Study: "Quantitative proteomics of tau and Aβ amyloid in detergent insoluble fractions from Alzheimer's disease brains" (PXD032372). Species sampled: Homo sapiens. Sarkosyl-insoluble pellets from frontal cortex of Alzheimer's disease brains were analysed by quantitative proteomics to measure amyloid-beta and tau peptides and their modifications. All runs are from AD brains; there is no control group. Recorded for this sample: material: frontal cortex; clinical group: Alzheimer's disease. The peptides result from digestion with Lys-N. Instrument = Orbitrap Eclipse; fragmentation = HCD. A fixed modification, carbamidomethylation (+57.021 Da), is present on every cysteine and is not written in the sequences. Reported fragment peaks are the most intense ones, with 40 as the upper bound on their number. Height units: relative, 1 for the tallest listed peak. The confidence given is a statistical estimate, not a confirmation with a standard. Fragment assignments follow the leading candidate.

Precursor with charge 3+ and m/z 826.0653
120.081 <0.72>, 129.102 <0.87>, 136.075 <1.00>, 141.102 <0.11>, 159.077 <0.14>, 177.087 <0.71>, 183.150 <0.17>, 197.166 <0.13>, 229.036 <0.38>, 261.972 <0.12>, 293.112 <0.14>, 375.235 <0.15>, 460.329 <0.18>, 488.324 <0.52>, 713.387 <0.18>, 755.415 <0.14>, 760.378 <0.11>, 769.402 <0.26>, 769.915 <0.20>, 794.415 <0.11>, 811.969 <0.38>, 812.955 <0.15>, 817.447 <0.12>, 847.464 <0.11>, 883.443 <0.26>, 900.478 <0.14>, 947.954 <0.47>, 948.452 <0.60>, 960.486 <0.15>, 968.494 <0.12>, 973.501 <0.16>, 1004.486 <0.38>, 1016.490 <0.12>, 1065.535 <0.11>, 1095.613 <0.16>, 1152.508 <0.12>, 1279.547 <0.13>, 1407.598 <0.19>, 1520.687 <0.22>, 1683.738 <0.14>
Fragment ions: 177.09 = y2 +SA, 375.24 = b3 +KFV, 488.32 = b4 +I, 847.46 = b7 +PDF, 1065.54 = b9 +MS, 883.44 = b15^2+, 947.95 = b16^2+ +E, 1004.49 = b17^2+ +L, 159.08 = y2-H2O, 960.49 = b8-H2O, 1520.69 = b13-NH3, 760.38 = b13-H2O^2+, 460.33 = a4, 293.11 = int YE, 120.08 = immonium F, 136.08 = immonium Y, 948.45 = b16^2+ isotope
Hits:
  KFVIPDFMSFTSHIDELYESA (high, 90%)
Chemical formula: C115H166N24O35S; Precursor mass error: +2.9 ppm; Matched intensity: 57%; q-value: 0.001; Measured neutral mass: 2475.174 Da; Order not fixed by the main ion series: K1-V3, P5-F7, M8-S9, F10-D15, Y18-E19, S20-A21